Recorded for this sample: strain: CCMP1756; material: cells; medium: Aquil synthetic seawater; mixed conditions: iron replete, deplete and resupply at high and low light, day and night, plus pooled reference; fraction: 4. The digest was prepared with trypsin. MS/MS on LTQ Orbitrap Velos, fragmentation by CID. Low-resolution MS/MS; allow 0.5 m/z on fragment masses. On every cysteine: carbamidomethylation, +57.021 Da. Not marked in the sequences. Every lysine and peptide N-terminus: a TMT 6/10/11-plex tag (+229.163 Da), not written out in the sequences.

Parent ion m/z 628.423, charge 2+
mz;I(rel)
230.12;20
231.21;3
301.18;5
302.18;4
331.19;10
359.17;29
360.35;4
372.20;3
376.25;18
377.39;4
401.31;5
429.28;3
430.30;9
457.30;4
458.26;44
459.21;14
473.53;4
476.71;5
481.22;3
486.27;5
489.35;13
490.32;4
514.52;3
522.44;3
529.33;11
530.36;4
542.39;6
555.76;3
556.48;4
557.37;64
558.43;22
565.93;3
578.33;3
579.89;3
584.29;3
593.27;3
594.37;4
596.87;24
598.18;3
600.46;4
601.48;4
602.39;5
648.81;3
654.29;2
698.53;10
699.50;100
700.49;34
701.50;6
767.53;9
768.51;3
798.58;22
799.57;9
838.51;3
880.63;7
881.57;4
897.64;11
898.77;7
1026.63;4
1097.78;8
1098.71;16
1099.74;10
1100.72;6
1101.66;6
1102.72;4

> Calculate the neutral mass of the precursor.
That works out to 1254.831 Da: (m/z − 1.00728) × 2.

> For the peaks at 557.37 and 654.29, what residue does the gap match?
Measured gap 96.92 versus residue mass 97.05: a match to proline (P).

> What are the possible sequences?
EVVPLLK
Probability: 0.99

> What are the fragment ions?
376.25	y1
489.35	y2
602.39	y3
699.50	y4
798.58	y5
897.64	y6
359.17	b1
458.26	b2
557.37	b3
654.29	b4
767.53	b5
331.19	a1
430.30	a2
529.33	a3
360.35	b1 iso1
377.39	y1 iso1
459.21	b2 iso1
490.32	y2 iso1
558.43	b3 iso1
700.49	y4 iso1
768.51	b5 iso1
799.57	y5 iso1
898.77	y6 iso1